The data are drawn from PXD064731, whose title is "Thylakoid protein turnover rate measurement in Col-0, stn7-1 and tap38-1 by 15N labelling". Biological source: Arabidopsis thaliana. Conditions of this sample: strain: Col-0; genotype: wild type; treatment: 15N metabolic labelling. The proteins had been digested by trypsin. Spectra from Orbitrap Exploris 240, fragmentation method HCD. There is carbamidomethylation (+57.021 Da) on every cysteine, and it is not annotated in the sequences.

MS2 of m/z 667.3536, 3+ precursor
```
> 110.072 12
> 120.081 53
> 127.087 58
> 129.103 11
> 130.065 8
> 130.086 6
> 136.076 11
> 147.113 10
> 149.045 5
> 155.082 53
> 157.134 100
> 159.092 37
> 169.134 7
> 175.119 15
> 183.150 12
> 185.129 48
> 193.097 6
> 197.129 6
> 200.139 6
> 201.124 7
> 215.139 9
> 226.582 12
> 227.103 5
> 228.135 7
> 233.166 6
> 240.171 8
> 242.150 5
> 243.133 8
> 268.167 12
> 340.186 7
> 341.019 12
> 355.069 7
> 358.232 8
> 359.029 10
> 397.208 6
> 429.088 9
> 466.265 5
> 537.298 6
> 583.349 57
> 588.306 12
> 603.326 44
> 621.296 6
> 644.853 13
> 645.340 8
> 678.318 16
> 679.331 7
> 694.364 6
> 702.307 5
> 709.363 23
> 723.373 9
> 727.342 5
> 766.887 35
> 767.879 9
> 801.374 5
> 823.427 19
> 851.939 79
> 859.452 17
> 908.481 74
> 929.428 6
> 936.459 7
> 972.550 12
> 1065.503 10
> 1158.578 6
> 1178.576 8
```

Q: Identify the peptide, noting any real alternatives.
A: ALDSEWVQVIFEPPEIK (99%)

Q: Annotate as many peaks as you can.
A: y1 at 147.113, y5 at 583.349, y7 at 859.452, y8 at 972.550, b2 at 185.129, b6 at 702.307, b7 at 801.374, b8 at 929.428, y1-H2O at 129.103, y1-NH3 at 130.086, y6-H2O at 694.364, a2 at 157.134, internal PEI at 340.186, imm(F) at 120.081, imm(W) at 159.092